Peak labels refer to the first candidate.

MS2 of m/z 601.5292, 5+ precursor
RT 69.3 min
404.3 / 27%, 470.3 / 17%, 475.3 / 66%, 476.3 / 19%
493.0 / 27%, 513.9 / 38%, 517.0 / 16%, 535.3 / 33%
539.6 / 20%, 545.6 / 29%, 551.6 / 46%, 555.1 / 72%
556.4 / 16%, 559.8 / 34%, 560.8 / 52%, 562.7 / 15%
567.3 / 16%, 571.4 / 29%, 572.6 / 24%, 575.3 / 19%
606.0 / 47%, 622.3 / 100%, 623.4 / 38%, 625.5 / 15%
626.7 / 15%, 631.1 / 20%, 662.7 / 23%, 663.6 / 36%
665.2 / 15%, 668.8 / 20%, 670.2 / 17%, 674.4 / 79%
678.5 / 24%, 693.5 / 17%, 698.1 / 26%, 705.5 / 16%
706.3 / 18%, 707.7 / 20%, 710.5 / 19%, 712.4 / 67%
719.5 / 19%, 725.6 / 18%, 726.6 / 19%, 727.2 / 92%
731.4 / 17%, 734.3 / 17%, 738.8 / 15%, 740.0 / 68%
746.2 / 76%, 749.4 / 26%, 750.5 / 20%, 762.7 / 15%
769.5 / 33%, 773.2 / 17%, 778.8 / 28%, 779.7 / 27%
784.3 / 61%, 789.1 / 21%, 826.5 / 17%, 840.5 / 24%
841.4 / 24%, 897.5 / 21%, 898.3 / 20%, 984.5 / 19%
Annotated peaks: 404.3 (y(3)+), 475.3 (y(4)+), 622.3 (y(5)+), 769.5 (y(6)+), 606.0 (y(10)++), 826.5 (b(8)+), 784.3 (b(15)++), 840.5 (b(16)++), 560.8 (b(16)+++), 897.5 (b(17)++), 712.4 (b(20)+++), 493.0 (b(10)++ or y(8)++), 674.4 (y(17)+++ or b(19)+++), 984.5 (y(8)+ or b(10)+), 476.3 (y(4)+ isotope), 623.4 (y(5)+ isotope)
Interpretation: DGERLVGVSAKRQAVINPENTFFATKR
How sure: very strong
Mods: none
Elemental formula: C131H215N41O40
Monoisotopic mass: 3002.6050 Da
Matched intensity: 36%
Source protein: Iron-sulfur cluster biogenesis chaperone, mitochondrial (ssc1, P22774)
Protein's organism: Schizosaccharomyces pombe
Observed mass: 3002.610 Da
Order taken from the database: D1-V8, S9-V15, P18-N20, T25-R27

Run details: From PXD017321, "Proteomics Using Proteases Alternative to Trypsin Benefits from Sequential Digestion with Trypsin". Origin (species): Schizosaccharomyces pombe OY26. Recorded for this sample: strain: oy26; material: whole cell lysate; extract: in-gel digest with AspN. Proteolysis: Asp-N. Run on LTQ Orbitrap Elite, fragmented with CID. MS2 resolution: low (0.5 m/z tolerance).